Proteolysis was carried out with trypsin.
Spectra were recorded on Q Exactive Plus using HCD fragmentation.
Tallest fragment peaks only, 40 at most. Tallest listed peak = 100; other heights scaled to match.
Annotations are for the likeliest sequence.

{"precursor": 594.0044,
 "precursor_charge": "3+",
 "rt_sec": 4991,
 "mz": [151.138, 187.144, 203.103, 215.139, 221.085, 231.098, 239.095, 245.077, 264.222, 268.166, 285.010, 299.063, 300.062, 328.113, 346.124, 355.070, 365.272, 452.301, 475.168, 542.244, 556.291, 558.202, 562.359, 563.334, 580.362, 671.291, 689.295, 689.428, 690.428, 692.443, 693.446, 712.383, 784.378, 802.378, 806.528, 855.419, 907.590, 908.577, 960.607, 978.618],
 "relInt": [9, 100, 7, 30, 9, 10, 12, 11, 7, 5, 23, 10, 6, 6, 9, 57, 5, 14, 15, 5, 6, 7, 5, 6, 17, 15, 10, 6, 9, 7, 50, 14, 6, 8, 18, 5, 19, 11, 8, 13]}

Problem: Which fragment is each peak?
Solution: 151.138 y1; 264.222 y2; 365.272 y3; 452.301 y4; 580.362 y5; 693.446 y6; 806.528 y7; 907.590 y8; 978.618 y9; 215.139 b2; 689.295 b6; 802.378 b7; 562.359 y5-H2O; 563.334 y5-NH3; 960.607 y9-H2O; 542.244 b5-H2O; 671.291 b6-H2O; 784.378 b7-H2O; 855.419 b8-H2O; 187.144 a2; 203.103 int. TE-CO; 231.098 int. TE; 245.077 int. ED; 328.113 int. TED-H2O; 346.124 int. TED; 475.168 int. TEDE

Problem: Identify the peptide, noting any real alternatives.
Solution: TLTEDEIATILQSTLK[+4.0251]
ID confidence: confident

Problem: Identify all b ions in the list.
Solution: b2, b6 and b7.

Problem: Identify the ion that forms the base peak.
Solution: Peak at m/z 187.144, assigned a2: the first 2 residues (TL), charge 1+, minus CO.

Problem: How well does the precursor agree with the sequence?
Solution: The m/z calculates to 594.0011, so the error is +5.5 ppm.

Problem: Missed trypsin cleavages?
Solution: None.